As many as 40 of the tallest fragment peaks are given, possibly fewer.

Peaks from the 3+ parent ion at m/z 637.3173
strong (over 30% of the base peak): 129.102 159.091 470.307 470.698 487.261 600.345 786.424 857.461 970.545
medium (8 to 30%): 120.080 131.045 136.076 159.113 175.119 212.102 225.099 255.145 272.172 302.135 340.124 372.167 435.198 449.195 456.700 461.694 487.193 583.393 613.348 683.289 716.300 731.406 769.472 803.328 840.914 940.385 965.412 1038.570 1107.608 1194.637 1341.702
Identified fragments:
120.080 → immonium F
131.045 → b(1)
159.091 → immonium W
175.119 → y(1)
212.102 → b(2)-H2O
225.099 → internal SH
255.145 → y(2)-NH3
272.172 → y(2)
302.135 → internal VDS
340.124 → internal DSH
372.167 → internal SHF
461.694 → b(8)-H2O²⁺
470.698 → b(8)²⁺
487.193 → internal DSHF
487.261 → y(4)
600.345 → y(5)
716.300 → b(6)
786.424 → y(6)
803.328 → b(7)
840.914 → y(14)²⁺
857.461 → y(7)
940.385 → b(8)
970.545 → y(8)
1107.608 → y(9)
1194.637 → y(10)
1341.702 → y(11)
Top hit: [+43.0058]-SVDSHFSHLAWINTPR (0.99)
Mods: carbamylation on the N-terminus
Formula: C85H124N26O25
Precursor error: +3.6 ppm
Share of listed intensity explained: 72%
Protein: Thioredoxin-dependent peroxide reductase, mitochondrial (PRDX3, P30048)
Protein's organism: Homo sapiens
Neutral mass: 1908.930 Da
Order not shown by the fragments: D3-H5, N13-T14

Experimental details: Derived from Homo sapiens. Sample conditions: clinical group: histologically normal; time: adult; material: natural killer cells; extract: basic reversed-phase peptide fractionation; method: basic reversed-phase fractionation, LTQ Orbitrap Elite; fraction: 25. Ions fragmented via HCD.